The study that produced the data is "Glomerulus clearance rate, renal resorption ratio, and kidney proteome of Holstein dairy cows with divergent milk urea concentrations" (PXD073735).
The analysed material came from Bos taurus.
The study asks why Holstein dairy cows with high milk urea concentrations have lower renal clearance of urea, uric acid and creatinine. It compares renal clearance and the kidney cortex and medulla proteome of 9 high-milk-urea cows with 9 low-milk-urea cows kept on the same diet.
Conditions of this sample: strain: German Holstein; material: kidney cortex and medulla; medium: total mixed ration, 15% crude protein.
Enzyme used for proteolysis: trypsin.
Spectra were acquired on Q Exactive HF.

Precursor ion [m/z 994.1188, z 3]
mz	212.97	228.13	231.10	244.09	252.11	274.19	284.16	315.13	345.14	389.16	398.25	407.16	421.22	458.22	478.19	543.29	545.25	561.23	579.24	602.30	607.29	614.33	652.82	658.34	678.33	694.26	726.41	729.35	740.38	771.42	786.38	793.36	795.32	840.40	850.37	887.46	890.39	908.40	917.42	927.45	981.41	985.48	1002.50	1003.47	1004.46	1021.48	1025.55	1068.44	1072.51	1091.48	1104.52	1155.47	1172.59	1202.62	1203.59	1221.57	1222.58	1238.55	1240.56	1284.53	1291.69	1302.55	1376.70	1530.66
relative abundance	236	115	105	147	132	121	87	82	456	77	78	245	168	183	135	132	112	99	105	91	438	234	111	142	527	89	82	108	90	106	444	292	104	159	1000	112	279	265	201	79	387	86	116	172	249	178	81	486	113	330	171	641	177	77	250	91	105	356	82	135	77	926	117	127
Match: YDQATDTILTVTENIFSSMGDAGEM[Oxidation]VR
Confidence: 99%
Also possible: none close
Modifications: oxidation on M25 | Formula: C125H198N32O48S2 | Monoisotopic mass: 2979.3478 Da | Precursor mass error: -4.4 ppm | Explained intensity: 78% | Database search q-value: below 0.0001 | Protein match: Talin 1 (TLN1, A0AAA9RW41) | Residues: 815-841 | Taxon: Bos taurus | Order taken from the database: Y1-Q3, T10-I15, G23-E24, V26-R27
Ion assignments: 228.13 is internal NI, 231.10 is internal TE, 244.09 is internal DQ, 274.19 is y2, 315.13 is internal DQA, 345.14 is internal TEN, 407.16 is b3, 421.22 is y3, 458.22 is internal TENI, 478.19 is b4, 543.29 is y5-CH4SO, 561.23 is b5-H2O, 579.24 is b5, 607.29 is y5, 614.33 is y6-CH4SO, 678.33 is y6, 694.26 is b6, 729.35 is y7-CH4SO, 786.38 is y8-CH4SO, 793.36 is y7, 795.32 is b7, 850.37 is y8, 890.39 is b8-H2O, 908.40 is b8, 917.42 is y9-CH4SO, 981.41 is y9, 1003.47 is b9-H2O, 1004.46 is b9-NH3, 1021.48 is b9, 1068.44 is y10, 1091.48 is y11-CH4SO, 1104.52 is b10-H2O, 1155.47 is y11, 1203.59 is b11-H2O, 1238.55 is y12-CH4SO, 1284.53 is y12-H2O, 1302.55 is y12